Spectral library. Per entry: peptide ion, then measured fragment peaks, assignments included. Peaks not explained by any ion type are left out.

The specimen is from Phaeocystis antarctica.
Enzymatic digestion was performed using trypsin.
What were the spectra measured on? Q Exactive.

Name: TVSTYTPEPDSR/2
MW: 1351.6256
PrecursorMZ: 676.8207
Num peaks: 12
102.055 10 immonium E
136.075 45 immonium Y
173.128 100 a2
175.118 32 y1
201.122 42 b2
262.150 50 y2
270.145 7 b3-H2O
474.225 11 y4
700.325 55 y6
801.375 24 y7
964.439 13 y8
1152.512 26 y10
Reliability: 99%

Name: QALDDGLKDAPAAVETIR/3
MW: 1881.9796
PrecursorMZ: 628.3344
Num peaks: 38
141.102 20 int(AP-CO)
143.118 23 int(GL-CO)
157.133 40 int(AL-CO)
158.092 14 y1-NH3
159.076 8 int(DA-CO)
169.097 25 int(AP)
171.112 22 int(GL)
172.108 21 a2
175.119 53 y1
182.092 20 b2-H2O
185.128 42 int(AL)
187.071 8 int(DA)
197.128 8 int(TI-H2O)
200.103 15 b2
201.124 29 int(LD-CO)
215.138 15 int(TI)
229.118 19 int(LD)
240.134 17 int(APA)
288.205 11 y2
315.165 13 int(KDA)
389.250 21 y3
410.202 14 b4-H2O
428.749 23 y8²⁺
469.733 17 b9-H2O²⁺
518.295 51 y4
525.231 17 b5-H2O
582.250 21 b6-H2O
583.237 15 b6-NH3
585.824 13 y11²⁺
617.362 45 y5
688.398 77 y6
695.331 15 b7-H2O
759.437 54 y7
856.488 100 y8
927.527 28 y9
939.442 24 b9-NH3
1010.471 29 b10-NH3
1042.551 39 y10
Reliability: 99%

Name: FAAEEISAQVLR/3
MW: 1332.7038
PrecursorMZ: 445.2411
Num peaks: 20
101.071 19 immonium Q
102.055 18 immonium E
112.088 4 immonium R-NH3
120.081 100 immonium F
158.092 13 y1-NH3
175.118 49 y1
191.117 17 a2
219.112 17 b2
271.175 6 y2-NH3
288.202 16 y2
290.148 7 b3
330.128 17 int(AEE)
387.270 30 y3
419.192 4 b4
498.306 5 y4-NH3
515.331 41 y4
548.232 5 b5
586.368 24 y5
656.370 5 y6-NH3
673.399 32 y6
Reliability: 99%

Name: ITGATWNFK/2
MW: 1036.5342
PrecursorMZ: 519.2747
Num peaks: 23
74.061 7 immonium T
84.081 9 immonium K-NH3
86.097 100 immonium L/I
120.081 13 immonium F
129.102 9 y1-H2O
130.086 3 y1-NH3
147.112 6 y1
159.077 3 int(TG)
159.092 6 immonium W
187.144 20 a2
197.128 3 b2-H2O
212.103 1 int(TGA-H2O)
215.139 7 b2
230.113 2 int(TGA)
254.149 2 b3-H2O
288.134 1 int(TW)
294.182 4 y2
391.196 1 y3-NH3
408.223 6 y3
594.303 3 y4
695.350 3 y5
823.403 8 y7
924.445 6 y8
Reliability: 99%